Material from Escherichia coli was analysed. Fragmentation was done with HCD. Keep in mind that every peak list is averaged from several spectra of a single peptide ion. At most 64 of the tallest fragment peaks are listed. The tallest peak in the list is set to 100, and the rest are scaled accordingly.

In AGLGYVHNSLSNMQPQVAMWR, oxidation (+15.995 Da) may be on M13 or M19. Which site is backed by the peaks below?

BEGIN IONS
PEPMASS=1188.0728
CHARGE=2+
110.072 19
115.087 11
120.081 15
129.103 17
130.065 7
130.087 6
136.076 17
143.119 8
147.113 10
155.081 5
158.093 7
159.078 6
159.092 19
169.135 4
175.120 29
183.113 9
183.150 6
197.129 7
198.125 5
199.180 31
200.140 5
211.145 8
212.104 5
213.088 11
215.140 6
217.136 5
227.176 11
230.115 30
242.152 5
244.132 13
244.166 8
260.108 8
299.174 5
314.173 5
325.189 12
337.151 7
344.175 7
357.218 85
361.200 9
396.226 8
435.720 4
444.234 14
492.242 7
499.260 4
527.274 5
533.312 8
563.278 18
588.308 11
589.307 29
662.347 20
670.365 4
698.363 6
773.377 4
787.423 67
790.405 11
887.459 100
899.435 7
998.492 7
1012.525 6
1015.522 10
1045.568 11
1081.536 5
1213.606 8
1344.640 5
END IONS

The observation of y4 at 563.278, y5 at 662.347 and y7 at 887.459 is consistent with M13 and inconsistent with M19. So it is M13: AGLGYVHNSLSNM[Oxidation]QPQVAMWR.

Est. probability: 0.99
Fragment annotation: y7 at 887.459; y1 at 175.120; y5 at 662.347; imm(W) at 159.092; imm(H) at 110.072; y4 at 563.278; imm(Y) at 136.076; b5-H2O at 444.234; internal PQV at 325.189; y6 at 790.405; y8 at 1015.522; y2 at 361.200; b12 at 1213.606; internal PQVA at 396.226; y1-NH3 at 158.093; y8-NH3 at 998.492; y3 at 492.242; y2-NH3 at 344.175; b9 at 899.435; b7 at 698.363; b10 at 1012.525; b4 at 299.174; internal PQVAM at 527.274; b11-H2O at 1081.536; b3 at 242.152; a7 at 670.365; y6-NH3 at 773.377